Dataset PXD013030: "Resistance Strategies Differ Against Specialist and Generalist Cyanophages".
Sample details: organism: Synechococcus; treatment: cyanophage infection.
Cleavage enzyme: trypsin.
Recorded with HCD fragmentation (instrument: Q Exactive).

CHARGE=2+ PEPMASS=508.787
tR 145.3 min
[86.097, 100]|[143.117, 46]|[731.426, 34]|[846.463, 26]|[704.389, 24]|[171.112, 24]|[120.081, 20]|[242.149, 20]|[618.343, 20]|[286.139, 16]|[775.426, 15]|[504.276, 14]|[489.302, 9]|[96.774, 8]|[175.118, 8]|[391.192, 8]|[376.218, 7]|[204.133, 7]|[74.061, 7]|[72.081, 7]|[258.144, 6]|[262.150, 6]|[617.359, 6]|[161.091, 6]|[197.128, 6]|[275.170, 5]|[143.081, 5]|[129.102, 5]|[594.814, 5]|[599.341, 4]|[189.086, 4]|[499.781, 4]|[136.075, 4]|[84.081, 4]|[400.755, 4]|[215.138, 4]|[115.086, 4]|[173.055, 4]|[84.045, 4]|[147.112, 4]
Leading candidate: DGILEITAGK (confidence 0.90)
PTMs: none | Molecular formula: C44H77N11O16 | Calculated monoisotopic mass: 1015.5550 Da | Backbone bonds with an ion: 8 of 9 | Observed mass: 1015.559 Da | Order not fixed by the main ion series: D1-G2
Peak annotations:
74.061,imm T
84.045,imm E-H2O
84.081,imm K-NH3
86.097,imm L/I
129.102,y1-H2O
143.117,internal GI-CO
147.112,y1
171.112,internal GI
173.055,b2
197.128,internal IT-H2O
204.133,y2
215.138,internal IT
258.144,a3
275.170,y3
286.139,b3
376.218,y4
489.302,y5
499.781,prec-H2O++
618.343,y6
731.426,y7